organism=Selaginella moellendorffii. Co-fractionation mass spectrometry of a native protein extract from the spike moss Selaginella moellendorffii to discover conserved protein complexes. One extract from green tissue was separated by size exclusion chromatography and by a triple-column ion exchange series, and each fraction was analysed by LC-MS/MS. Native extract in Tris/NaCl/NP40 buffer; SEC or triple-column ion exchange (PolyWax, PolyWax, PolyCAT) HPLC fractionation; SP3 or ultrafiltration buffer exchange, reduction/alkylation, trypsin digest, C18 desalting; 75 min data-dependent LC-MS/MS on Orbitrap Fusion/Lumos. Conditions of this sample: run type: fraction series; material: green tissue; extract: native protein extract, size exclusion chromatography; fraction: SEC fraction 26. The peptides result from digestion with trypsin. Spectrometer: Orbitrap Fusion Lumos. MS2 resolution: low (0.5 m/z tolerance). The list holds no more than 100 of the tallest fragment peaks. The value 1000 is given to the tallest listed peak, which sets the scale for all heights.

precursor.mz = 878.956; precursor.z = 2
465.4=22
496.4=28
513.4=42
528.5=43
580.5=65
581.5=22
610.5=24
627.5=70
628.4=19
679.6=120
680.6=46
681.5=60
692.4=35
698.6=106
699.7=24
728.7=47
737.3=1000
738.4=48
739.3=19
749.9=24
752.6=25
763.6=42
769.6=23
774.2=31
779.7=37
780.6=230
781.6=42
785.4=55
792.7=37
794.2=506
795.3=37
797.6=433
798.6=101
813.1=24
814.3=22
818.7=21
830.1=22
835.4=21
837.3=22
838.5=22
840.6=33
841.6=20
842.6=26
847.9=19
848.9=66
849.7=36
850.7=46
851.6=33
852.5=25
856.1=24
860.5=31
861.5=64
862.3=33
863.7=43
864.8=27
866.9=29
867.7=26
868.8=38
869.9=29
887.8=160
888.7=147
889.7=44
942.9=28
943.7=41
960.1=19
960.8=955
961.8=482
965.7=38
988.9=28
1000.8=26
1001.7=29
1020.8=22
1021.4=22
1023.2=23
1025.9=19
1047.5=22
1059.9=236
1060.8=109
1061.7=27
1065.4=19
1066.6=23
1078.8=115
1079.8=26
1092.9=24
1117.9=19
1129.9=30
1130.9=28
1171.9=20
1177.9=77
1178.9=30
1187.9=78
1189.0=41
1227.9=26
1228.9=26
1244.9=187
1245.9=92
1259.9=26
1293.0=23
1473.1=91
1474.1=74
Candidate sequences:
1. AVNPMGQVPAIVDNGFK: secure
Modifications: none | Theoretical neutral mass: 1755.8978 Da | Backbone bonds with an ion: 11 of 16 | Observed mass: 1755.897 Da
Assigned peaks:
m/z 737.3: y_14 2+
m/z 960.8: y_9
m/z 794.2: y_15 2+
m/z 961.8: y_9 M+1
m/z 797.6: b_8
m/z 1059.9: y_10
m/z 780.6: b_8-NH3
m/z 1244.9: y_12
m/z 679.6: y_6
m/z 1078.8: b_11
m/z 698.6: b_7
m/z 798.6: b_8 M+1
m/z 1245.9: y_12 M+1
m/z 1473.1: y_14
m/z 1187.9: y_11
m/z 1177.9: b_12
m/z 1474.1: y_14 M+1
m/z 580.5: y_5
m/z 681.5: b_7-NH3
m/z 863.7: y_8
m/z 513.4: b_5
m/z 781.6: b_8-NH3 M+1
m/z 943.7: y_9-NH3
m/z 1189.0: y_11 M+1
m/z 965.7: b_10
m/z 792.7: y_7
m/z 779.7: b_8-H2O
m/z 1178.9: b_12 M+1
m/z 496.4: b_5-NH3
m/z 864.8: y_8 M+1
m/z 1079.8: b_11 M+1
m/z 1227.9: y_12-NH3
m/z 699.7: b_7 M+1
m/z 1293.0: b_13
m/z 769.6: a_8
m/z 581.5: y_5 M+1
m/z 465.4: y_4